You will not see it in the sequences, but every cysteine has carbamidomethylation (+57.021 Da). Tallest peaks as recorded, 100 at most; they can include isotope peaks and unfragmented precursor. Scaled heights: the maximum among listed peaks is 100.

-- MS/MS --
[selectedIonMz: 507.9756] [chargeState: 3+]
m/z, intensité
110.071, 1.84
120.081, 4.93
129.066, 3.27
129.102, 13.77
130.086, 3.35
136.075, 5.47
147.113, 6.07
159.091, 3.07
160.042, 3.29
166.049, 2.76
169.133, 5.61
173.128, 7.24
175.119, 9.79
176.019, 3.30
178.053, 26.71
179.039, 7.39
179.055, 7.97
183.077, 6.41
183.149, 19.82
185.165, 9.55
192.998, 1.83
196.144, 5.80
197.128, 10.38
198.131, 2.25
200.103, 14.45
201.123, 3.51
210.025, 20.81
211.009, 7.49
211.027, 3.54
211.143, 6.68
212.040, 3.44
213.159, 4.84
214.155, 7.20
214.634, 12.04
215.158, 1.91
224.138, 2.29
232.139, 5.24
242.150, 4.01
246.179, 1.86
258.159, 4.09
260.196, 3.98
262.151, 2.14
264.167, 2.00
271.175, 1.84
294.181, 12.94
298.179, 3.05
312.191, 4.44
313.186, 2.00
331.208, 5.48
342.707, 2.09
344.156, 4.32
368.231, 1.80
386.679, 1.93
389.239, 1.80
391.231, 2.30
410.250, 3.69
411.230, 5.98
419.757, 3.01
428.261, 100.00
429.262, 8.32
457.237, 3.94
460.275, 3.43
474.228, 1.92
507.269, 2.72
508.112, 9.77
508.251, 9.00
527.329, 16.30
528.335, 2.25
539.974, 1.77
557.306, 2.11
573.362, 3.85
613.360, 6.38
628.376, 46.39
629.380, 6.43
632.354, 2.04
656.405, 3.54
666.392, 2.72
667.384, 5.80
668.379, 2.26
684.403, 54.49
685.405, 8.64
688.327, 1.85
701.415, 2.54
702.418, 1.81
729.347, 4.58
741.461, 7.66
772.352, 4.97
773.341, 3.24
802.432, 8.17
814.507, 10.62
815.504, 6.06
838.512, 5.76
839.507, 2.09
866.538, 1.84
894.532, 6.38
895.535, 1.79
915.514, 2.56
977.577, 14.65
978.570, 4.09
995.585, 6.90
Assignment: KVLNTGAPITVPVGR (prob. 0.99)
Modifications: none
Precursor mass error: +0.7 ppm
Bond coverage: 9 of 14
Neutral mass: 1520.905 Da
Residues whose order the peaks leave open: K1-G6
Peak annotations: 129.066 -> GA internal, 169.133 -> VP-CO internal, 173.128 -> TV-CO internal, 175.119 -> y1+, 185.165 -> VL-CO internal, 197.128 -> VP internal, 198.131 -> VP internal isotope, 201.123 -> TV internal, 211.143 -> b2-NH3+, 213.159 -> VL internal, 214.634 -> y4++, 232.139 -> y2+, 264.167 -> y5++, 294.181 -> PIT-H2O internal, 298.179 -> b6-H2O++, 312.191 -> PIT internal, 331.208 -> y3+, 342.707 -> b7++, 344.156 -> NTGA internal, 391.231 -> b8++, 410.250 -> y4-H2O+, 411.230 -> y4-NH3+, 419.757 -> y8++, 428.261 -> y4+, 429.262 -> y4+ isotope, 527.329 -> y5+, 528.335 -> y5+ isotope, 613.360 -> b6+, 628.376 -> y6+, 629.380 -> y6+ isotope, 656.405 -> a7+, 666.392 -> b7-H2O+, 684.403 -> b7+, 685.405 -> b7+ isotope, 741.461 -> y7+, 838.512 -> y8+, 866.538 -> a9+, 894.532 -> b9+, 895.535 -> b9+ isotope, 977.577 -> b10-H2O+, 995.585 -> b10+

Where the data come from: The sample is from Arabidopsis thaliana. Protease: trypsin.